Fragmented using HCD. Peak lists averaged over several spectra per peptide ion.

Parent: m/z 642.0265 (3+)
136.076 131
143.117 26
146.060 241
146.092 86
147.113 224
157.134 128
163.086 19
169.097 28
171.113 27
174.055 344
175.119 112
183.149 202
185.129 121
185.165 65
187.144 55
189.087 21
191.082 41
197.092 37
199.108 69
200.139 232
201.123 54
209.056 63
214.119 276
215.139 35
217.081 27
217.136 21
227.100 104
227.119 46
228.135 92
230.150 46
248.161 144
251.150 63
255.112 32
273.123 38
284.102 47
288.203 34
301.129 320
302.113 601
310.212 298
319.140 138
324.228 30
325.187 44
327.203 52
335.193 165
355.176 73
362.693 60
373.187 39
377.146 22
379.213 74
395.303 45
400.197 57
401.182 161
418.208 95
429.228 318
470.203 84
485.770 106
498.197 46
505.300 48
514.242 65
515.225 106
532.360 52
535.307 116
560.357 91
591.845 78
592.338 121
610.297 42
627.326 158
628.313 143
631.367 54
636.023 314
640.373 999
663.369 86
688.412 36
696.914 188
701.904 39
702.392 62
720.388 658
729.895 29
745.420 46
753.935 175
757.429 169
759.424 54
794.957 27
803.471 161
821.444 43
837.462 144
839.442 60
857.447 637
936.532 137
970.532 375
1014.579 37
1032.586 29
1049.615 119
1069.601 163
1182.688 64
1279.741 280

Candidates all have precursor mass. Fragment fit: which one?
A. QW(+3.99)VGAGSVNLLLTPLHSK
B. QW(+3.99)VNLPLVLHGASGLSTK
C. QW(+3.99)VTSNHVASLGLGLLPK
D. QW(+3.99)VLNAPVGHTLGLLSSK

B, peptide QW(+3.99)VNLPLVLHGASGLSTK. Matching the b and y ions to the spectrum gives 5 for A, 21 for B, 6 for C and 7 for D.

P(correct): 99%
Peaks accounted for:
147.11 y1
248.16 y2
335.19 y3
505.30 y5
663.37 y7
720.39 y8
857.45 y9
429.23 y9++
970.53 y10
485.77 y10++
1069.60 y11
535.31 y11++
1182.69 y12
591.85 y12++
1279.74 y13
640.37 y13++
696.91 y14++
753.94 y15++
803.47 y16++
319.14 b2
418.21 b3
230.15 y2-H2O
839.44 y9-H2O
745.42 y15-NH3++
794.96 y16-NH3++
301.13 b2-H2O
302.11 b2-NH3
400.20 b3-H2O
401.18 b3-NH3
514.24 b4-H2O
515.23 b4-NH3
627.33 b5-H2O
628.31 b5-NH3
837.46 b7-H2O
936.53 b8-H2O
1049.62 b9-H2O
729.90 b14-H2O++
636.02 p-H2O+++
143.12 int. GL-CO
171.11 int. GL
189.09 int. ST
200.14 int. NL-CO
201.12 int. LS
214.12 int. VN
228.14 int. NL
251.15 int. LH
273.12 int. GASG
310.21 int. PLV
324.23 int. LPL
325.19 int. NLP
327.20 int. VNL
379.21 int. LHGA
560.36 int. PLVLH